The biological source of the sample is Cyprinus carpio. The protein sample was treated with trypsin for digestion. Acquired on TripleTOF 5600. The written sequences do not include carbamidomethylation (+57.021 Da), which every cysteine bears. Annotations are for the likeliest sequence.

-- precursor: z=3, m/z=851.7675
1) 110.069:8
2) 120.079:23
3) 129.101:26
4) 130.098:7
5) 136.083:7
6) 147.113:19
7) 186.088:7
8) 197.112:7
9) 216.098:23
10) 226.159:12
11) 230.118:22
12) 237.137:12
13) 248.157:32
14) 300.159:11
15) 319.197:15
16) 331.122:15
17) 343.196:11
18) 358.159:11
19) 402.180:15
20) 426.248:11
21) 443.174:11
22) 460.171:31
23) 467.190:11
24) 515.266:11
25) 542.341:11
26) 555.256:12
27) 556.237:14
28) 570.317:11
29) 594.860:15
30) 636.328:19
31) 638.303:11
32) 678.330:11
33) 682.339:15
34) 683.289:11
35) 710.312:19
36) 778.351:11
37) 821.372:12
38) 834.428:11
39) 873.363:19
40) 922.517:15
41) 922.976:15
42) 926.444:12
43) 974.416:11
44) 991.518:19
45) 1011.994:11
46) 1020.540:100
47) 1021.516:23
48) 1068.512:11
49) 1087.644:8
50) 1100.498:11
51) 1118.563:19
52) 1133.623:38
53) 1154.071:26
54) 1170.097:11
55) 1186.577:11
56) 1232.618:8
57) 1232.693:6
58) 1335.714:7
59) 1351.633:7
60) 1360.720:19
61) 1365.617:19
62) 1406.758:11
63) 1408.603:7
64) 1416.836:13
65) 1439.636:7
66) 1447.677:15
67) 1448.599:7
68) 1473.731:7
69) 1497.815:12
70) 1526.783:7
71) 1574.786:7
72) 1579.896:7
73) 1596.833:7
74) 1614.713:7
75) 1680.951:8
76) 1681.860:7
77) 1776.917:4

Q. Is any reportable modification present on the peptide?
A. No, there is none to report.

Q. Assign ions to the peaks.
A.
- y1 +K, 147.11
- y2 +T, 248.16
- y3 +A, 319.20
- y10, 1087.64
- y11^2 +T, 594.86
- y13 +LD, 1416.84
- y14 +Y, 1579.90
- y15 +T, 1680.95
- y16^2 +Y, 922.52
- b2 +SQ, 216.10
- b3 +D, 331.12
- b4 +E, 460.17
- b6 +LH, 710.31
- b7 +Y, 873.36
- b8 +T, 974.42
- b11 +YLD, 1365.62
- b11^2, 683.29
- b17^2, 1011.99
- b18^2 +L, 1068.51
- y1-H2O, 129.10
- internal-DEL, 358.16
- internal-HYT, 402.18
- internal-LHYT, 515.27
- immonium H, 110.07
- immonium F, 120.08

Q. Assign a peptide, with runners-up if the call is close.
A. SQDELHYTYLDTFGRPVLVATK
Estimated confidence: confident
Other contenders: none

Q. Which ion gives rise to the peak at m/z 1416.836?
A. m/z 1416.836, ion y13, the last 13 residues (LDTFGRPVLVATK), charge 1+.

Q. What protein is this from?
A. Dolichyl-diphosphooligosaccharide--protein glycosyltransferase subunit 1 (A0A8C1X8K4), residues 383 to 404 (shared; other genes: 30).

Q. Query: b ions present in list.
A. b2, b3, b4, b6, b7, b8, b11, b17 and b18.